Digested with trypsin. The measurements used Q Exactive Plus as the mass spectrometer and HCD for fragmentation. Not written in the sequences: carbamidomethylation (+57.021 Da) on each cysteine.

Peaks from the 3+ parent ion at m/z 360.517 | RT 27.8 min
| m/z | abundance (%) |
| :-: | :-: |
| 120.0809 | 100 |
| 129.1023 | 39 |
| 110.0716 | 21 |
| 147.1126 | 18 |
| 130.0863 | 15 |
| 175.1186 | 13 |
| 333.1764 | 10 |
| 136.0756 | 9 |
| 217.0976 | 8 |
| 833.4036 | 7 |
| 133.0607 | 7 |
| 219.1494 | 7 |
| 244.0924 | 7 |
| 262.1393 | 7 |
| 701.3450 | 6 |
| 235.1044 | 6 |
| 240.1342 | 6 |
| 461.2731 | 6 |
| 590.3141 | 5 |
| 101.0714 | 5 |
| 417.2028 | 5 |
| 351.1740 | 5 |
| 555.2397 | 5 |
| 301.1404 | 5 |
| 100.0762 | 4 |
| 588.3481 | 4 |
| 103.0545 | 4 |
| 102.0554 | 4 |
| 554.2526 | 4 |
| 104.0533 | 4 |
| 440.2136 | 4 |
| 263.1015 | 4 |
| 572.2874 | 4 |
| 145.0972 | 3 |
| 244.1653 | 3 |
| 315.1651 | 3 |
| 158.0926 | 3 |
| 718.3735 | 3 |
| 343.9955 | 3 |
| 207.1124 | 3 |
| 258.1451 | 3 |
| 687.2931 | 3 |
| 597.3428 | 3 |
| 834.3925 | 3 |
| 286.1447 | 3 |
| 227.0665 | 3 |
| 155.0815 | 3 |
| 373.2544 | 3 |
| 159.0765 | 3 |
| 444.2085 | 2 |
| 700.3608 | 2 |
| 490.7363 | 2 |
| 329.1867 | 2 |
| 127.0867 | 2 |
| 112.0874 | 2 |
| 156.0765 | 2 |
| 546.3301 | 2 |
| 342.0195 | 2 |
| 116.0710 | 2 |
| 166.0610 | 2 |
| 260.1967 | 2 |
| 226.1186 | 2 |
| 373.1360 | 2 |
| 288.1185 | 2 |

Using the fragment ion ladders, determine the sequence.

The precursor ion at m/z 360.517 carries charge 3+, so its neutral mass is 1078.529 Da.

y series, reading in from the C-terminus, initial value water plus a proton (19.018):
y1 147.1126: +128.0948 = K
y2 262.1393: +115.0267 = D
y3 333.1764: +71.0371 = A
y4 461.2731: +128.0967 = K
y5 590.3141: +129.0410 = E
y6 718.3735: +128.0594 = Q
y7 833.4036: +115.0301 = D
MH+ - last y ion: 246.13 = a gap consistent with F + V

Result: [246.13]DQEKADK, incomplete where a mass is shown.

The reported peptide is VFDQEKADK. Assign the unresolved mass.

246.13: VF, 246.137 by calculation
The peptide's calculated mass is 1078.529 Da.

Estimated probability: 99%
Labelled peaks: 147.1126 = y1, 262.1393 = y2, 333.1764 = y3, 461.2731 = y4, 590.3141 = y5, 718.3735 = y6, 833.4036 = y7, 417.2028 = y7²⁺, 490.7363 = y8²⁺, 129.1023 = y1-H2O, 130.0863 = y1-NH3, 315.1651 = y3-H2O, 700.3608 = y6-H2O, 701.3450 = y6-NH3, 351.1740 = y6-NH3²⁺, 219.1494 = a2, 240.1342 = internal-EK-H2O, 244.0924 = internal-DQ, 258.1451 = internal-EK, 263.1015 = internal-FD, 373.1360 = internal-DQE, 444.2085 = internal-EKAD, 101.0714 = imm Q, 102.0554 = imm E, 120.0809 = imm F